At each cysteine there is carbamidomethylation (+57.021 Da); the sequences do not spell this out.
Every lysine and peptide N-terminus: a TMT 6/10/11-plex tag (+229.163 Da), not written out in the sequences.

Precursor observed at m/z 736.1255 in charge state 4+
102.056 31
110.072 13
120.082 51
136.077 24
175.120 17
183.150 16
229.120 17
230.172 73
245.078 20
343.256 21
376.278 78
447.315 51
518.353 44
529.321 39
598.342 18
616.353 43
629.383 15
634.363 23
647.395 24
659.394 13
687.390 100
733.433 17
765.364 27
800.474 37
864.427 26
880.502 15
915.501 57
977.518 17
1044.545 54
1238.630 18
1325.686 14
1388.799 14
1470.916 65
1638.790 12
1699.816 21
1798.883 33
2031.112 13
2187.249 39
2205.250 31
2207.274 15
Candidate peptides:
1) IADSALDEVVVCDTIPLSEEAAK with a calcium ion in place of two protons (+37.947 Da) (unlocalised) (prob. 0.90)
Species: Cupriavidus necator
Neutral mass: 2940.473 Da
Marked peaks:
102.056 imm E
229.120 internal-LD
230.172 cleaved tag
245.078 internal-DE
343.256 b1
376.278 y1
447.315 y2
518.353 y3
529.321 b3
598.342 b4-H2O
616.353 b4
629.383 y4-H2O
647.395 y4
659.394 a5
687.390 b5
800.474 b6
915.501 b7
1044.545 b8
1699.816 y13
1798.883 y14

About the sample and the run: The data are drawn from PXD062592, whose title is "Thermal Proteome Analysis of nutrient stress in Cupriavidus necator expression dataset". The sample under study is from Cupriavidus necator H16. Experimental condition: strain: H16; material: cells. Cleavage enzyme: trypsin. Measured on Q Exactive. Fragment peaks have been charge-reduced to 1+ wherever their charge could be determined.